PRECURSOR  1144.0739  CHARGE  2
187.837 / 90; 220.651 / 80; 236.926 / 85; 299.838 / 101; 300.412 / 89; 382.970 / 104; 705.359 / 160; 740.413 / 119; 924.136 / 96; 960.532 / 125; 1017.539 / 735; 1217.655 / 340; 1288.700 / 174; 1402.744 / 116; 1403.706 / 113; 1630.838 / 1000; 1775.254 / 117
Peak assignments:
705.359: y(6)
960.532: y(9)
1017.539: y(10)
1217.655: y(12)
1288.700: y(13)
1402.744: y(14)
1630.838: y(16)
Putative peptide: VSAGDLNPMNASIGGVVAQEVMK
Confidence in the match: 0.90
Alternative assignments: none
PTMs: none
Molecular formula: C96H163N27O33S2
Precursor error: -0.7 ppm
Source protein: E1 ubiquitin-activating enzyme (LOC113501820, A0A7E5WEQ8)
Location: 379-401
Residues whose order the peaks leave open: V1-N7, P8-M9, S12-I13, G15-V17, A18-K23

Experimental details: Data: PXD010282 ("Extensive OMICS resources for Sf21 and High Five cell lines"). The study covers Spodoptera frugiperda and Trichoplusia ni. The enzyme used for digestion was trypsin. Multiply charged fragments may be listed at their singly charged m/z, since the data were charge-deconvoluted.